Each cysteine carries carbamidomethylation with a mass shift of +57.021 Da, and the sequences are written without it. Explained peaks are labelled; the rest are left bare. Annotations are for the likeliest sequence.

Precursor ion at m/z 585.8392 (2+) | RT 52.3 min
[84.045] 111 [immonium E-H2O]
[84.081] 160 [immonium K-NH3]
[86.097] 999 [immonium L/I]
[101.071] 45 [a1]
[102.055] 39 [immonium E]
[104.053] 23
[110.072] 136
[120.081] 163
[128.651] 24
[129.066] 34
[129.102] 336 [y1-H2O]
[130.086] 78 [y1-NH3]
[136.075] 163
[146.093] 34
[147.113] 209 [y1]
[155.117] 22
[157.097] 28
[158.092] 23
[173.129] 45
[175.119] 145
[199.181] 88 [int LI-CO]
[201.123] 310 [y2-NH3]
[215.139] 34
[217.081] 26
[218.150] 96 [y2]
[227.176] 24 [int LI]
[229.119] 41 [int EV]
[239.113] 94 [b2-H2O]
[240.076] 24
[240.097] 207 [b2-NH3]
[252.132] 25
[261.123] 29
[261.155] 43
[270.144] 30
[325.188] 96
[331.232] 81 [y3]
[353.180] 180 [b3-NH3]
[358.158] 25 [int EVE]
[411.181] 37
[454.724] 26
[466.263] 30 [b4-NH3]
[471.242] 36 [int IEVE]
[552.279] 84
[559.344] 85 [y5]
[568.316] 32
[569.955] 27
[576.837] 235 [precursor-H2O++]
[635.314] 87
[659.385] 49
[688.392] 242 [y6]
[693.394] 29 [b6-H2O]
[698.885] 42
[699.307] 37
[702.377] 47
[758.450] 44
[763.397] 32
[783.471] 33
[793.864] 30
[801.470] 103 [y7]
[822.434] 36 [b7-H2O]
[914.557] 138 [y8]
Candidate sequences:
* QQLIEVEIAK - 99%
Calculated mass: 1169.6656 Da
Backbone bonds with an ion: 7 of 9
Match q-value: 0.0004
Precursor neutral mass: 1169.664 Da
Order not shown by the fragments: V6-E7

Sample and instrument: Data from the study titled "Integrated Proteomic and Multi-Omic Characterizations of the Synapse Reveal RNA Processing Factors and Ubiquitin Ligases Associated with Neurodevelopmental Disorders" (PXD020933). Species listed for the study: Homo sapiens and Mus musculus. Sample details: material: fetal cortex; time: third trimester; extract: postsynaptic density fraction. Protease for the digest: trypsin. Mass spectrometer Q Exactive, fragmentation HCD.